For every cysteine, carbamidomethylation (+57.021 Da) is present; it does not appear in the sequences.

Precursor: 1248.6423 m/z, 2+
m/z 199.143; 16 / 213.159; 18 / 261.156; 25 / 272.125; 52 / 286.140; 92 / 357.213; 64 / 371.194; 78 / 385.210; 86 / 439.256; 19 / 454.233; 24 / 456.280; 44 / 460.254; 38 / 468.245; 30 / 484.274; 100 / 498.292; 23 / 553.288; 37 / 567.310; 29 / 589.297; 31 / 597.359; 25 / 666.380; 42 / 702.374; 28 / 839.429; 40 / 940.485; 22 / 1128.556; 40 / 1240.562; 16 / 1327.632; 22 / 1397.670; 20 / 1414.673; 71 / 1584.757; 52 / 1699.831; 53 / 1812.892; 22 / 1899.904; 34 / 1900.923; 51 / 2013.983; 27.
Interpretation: IGDVVLSIDGISAQGMTHLEAQNK
Probability correct: 99%
Mods: none | Precursor mass error: +0.4 ppm | Intensity explained: 85% | Cleavages seen: 16 of 23 | Observed mass: 2495.270 Da
What each peak is:
m/z 199.143; 16 "int(VV)" / 213.159; 18 "int(VL)" / 261.156; 25 "y2" / 272.125; 52 "int(GDV)" / 286.140; 92 "b3" / 357.213; 64 "a4" / 371.194; 78 "int(GDVV)" / 385.210; 86 "b4" / 439.256; 19 "unknown" / 454.233; 24 "unknown" / 456.280; 44 "a5" / 460.254; 38 "y4" / 468.245; 30 "unknown" / 484.274; 100 "b5" / 498.292; 23 "unknown" / 553.288; 37 "unknown" / 567.310; 29 "unknown" / 589.297; 31 "y5" / 597.359; 25 "b6" / 666.380; 42 "b7-H2O" / 702.374; 28 "y6" / 839.429; 40 "y7" / 940.485; 22 "y8" / 1128.556; 40 "y10" / 1240.562; 16 "unknown" / 1327.632; 22 "y12" / 1397.670; 20 "y13-NH3" / 1414.673; 71 "y13" / 1584.757; 52 "y15" / 1699.831; 53 "y16" / 1812.892; 22 "y17" / 1899.904; 34 "y18" / 1900.923; 51 "y18 iso1" / 2013.983; 27 "unknown".

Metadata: The sample material stems from Rattus norvegicus. Sample conditions: material: neonatal cardiomyocyte and sympathetic neuron co-culture cells; treatment: co-culture with sympathetic stellate neurons. The peptides come from proteins digested with trypsin. The instrument used was Q Exactive.